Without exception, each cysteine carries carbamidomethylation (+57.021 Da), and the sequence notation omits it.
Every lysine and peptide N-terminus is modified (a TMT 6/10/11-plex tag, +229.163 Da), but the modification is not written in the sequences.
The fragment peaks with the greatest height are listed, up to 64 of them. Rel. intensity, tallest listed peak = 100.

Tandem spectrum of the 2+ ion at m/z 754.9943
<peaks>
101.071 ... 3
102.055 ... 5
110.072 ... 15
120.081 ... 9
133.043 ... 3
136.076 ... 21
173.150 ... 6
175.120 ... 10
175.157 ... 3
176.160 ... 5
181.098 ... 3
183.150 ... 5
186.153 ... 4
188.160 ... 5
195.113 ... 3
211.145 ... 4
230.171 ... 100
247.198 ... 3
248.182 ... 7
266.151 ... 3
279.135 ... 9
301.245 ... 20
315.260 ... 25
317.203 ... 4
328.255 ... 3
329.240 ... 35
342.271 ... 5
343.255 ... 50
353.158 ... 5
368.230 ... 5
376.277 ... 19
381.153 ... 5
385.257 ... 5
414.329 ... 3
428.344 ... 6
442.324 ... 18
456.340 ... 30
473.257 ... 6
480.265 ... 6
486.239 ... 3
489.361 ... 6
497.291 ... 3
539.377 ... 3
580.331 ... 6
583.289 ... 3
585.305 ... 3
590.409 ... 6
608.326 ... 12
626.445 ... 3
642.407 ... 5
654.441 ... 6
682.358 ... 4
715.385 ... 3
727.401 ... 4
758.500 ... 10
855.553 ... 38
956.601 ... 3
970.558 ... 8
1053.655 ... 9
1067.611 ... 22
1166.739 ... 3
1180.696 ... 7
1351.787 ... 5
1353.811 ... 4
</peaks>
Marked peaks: 230.17 -> whole tag, 266.15 -> internal PPA, 315.26 -> a1, 343.26 -> b1, 376.28 -> y1, 428.34 -> a2, 456.34 -> b2, 489.36 -> y2, 590.41 -> y3, 626.45 -> a4, 654.44 -> b4, 758.50 -> y5, 855.55 -> y6, 956.60 -> y7, 1053.66 -> y8, 1166.74 -> y9
Putative peptide: ILPTPPATLK (prob. 99%)
Modified residues: only the fixed ones; Formula: C66[13C]8H127N13[15N]2O17; Theoretical neutral mass: 1507.9743 Da; Precursor mass error: -0.2 ppm; Share of listed intensity explained: 48%; Backbone bonds with an ion: 8 of 9; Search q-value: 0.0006; Protein: Inositol hexakisphosphate and diphosphoinositol-pentakisphosphate kinase 2 (PPIP5K2, O43314); Precursor neutral mass: 1507.974 Da

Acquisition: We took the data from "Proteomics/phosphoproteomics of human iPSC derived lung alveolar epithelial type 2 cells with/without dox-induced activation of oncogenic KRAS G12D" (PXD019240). Sample source (organism): Homo sapiens. Conditions of this sample: strain: iPSC line with NKX2-1 GFP and SFTPC tdTomato reporters; material: iPSC-derived alveolar epithelial type 2 cells; genotype: doxycycline-inducible KRAS G12D in AAVS1; extract: whole proteome; tmt mix: doxycycline vs vehicle. Peptides were generated by digestion with trypsin. The peptides were measured on Q Exactive HF-X. Fragment peaks have been charge-reduced to 1+ wherever their charge could be determined.